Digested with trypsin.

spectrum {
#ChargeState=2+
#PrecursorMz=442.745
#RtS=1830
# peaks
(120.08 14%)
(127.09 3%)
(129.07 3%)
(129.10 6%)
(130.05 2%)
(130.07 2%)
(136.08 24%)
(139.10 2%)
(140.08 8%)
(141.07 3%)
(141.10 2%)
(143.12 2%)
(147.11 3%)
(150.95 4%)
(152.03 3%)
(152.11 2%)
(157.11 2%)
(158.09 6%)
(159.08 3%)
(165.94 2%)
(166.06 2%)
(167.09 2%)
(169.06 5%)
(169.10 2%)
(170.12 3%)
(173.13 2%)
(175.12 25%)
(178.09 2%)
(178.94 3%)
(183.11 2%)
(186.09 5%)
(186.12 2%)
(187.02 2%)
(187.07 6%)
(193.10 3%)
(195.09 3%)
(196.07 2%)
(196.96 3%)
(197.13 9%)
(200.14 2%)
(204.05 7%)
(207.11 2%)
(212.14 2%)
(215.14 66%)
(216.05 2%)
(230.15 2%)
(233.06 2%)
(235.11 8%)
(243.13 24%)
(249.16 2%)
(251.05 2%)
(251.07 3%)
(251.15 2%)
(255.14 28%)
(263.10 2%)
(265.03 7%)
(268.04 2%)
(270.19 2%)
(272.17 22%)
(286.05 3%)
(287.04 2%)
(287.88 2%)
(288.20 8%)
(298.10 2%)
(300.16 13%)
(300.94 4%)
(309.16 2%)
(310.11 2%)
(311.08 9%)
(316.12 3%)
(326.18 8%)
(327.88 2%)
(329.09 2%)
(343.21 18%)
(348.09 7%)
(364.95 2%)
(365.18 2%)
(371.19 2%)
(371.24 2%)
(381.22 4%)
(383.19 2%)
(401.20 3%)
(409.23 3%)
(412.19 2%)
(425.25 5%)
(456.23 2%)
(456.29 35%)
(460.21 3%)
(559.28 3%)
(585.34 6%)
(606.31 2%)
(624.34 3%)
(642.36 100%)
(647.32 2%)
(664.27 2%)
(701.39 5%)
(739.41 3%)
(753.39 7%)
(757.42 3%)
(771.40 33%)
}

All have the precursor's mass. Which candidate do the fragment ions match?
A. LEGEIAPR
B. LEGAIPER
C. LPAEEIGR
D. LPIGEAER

A

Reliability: 99%
Fragment annotation: 175.12 -> y1, 272.17 -> y2, 343.21 -> y3, 456.29 -> y4, 585.34 -> y5, 642.36 -> y6, 771.40 -> y7, 243.13 -> b2, 300.16 -> b3, 157.11 -> y1-H2O, 158.09 -> y1-NH3, 255.14 -> y2-NH3, 326.18 -> y3-NH3, 624.34 -> y6-H2O, 753.39 -> y7-H2O, 215.14 -> a2, 141.10 -> int(AP-CO), 159.08 -> int(EG-CO), 169.06 -> int(EG-H2O), 169.10 -> int(AP), 187.07 -> int(EG), 298.10 -> int(EGE-H2O), 316.12 -> int(EGE), 371.19 -> int(GEIA)